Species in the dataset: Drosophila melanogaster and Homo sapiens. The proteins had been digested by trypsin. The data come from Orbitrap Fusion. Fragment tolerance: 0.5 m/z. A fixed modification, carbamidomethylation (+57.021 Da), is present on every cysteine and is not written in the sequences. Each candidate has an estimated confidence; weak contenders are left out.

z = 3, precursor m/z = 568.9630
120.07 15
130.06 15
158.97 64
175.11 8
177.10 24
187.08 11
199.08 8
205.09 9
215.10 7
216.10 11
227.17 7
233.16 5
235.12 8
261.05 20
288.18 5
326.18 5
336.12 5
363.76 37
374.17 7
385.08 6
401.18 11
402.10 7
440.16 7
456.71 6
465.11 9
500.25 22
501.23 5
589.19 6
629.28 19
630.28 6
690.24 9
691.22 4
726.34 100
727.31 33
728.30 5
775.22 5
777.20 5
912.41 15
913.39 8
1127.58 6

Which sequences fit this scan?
{"GFMEISQWPEVLLR": 0.99}

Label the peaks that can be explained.
726.34 (y6); 158.97 (immonium W); 363.76 (y6^2+); 727.31 (y6 isotope); 177.10 (a2); 500.25 (y4); 629.28 (y5); 120.07 (immonium F); 912.41 (y7); 187.08 (b2-H2O); 401.18 (y3); 205.09 (b2); 465.11 (b4); 175.11 (y1); 913.39 (y7 isotope); 630.28 (y5 isotope); 1127.58 (y9); 456.71 (y7^2+); 501.23 (y4 isotope); 336.12 (b3); 288.18 (y2); 775.22 (b7-H2O)

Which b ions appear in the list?
b2, b3 and b4.

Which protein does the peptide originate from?
Integrator complex subunit 1 (IntS1, Q9W1C5, Drosophila melanogaster), residues 190 to 203.

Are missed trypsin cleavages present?
Missed sites: 0.

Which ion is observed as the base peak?
The peak at m/z 726.34 is assigned to y6, which represents the last 6 residues (PEVLLR), charge 1+.